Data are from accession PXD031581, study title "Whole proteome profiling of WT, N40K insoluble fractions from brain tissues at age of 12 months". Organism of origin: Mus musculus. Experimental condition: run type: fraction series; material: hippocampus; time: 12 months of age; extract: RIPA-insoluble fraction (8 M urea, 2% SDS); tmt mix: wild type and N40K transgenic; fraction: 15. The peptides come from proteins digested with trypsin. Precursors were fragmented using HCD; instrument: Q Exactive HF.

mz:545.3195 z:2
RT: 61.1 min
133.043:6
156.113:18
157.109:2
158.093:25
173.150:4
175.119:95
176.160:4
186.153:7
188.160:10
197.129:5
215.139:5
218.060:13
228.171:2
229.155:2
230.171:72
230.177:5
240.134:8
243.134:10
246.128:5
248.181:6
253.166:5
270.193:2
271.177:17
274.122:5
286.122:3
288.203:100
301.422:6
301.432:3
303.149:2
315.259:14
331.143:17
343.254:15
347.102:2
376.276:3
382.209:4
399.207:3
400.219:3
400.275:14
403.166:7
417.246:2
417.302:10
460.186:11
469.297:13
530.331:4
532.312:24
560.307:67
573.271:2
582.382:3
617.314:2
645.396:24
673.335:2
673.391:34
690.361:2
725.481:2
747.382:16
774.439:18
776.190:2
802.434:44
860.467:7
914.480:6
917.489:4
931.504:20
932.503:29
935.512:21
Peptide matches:
1. (tmt)-LGC(cam)LEIR, 60%
2. (tmt)-LGC(cam)LELR, 40%
Measured neutral mass: 1088.624 Da
Ion assignments for the leading candidate:
y(1) 175.119
y(2) 288.203
y(3) 417.246
y(4) 530.331
y(5) 690.361
y(6) 747.382
b(1) 343.254
b(2) 400.275
b(3) 560.307
b(4) 673.391
b(5) 802.434
y(1)-18 157.109
y(1)-17 158.093
y(2)-18 270.193
y(2)-17 271.177
y(3)-17 400.219
y(5)-17 673.335
a(1) 315.259
a(3) 532.312
a(4) 645.396
a(5) 774.439
int(LE-28) 215.139
int(GC(cam)) 218.060
int(LE) 243.134
int(C(cam)L-28) 246.128
int(C(cam)L) 274.122
int(GC(cam)L) 331.143
int(C(cam)LE) 403.166
int(GC(cam)LE) 460.186
imm. C(cam) 133.043
cleaved tag 230.171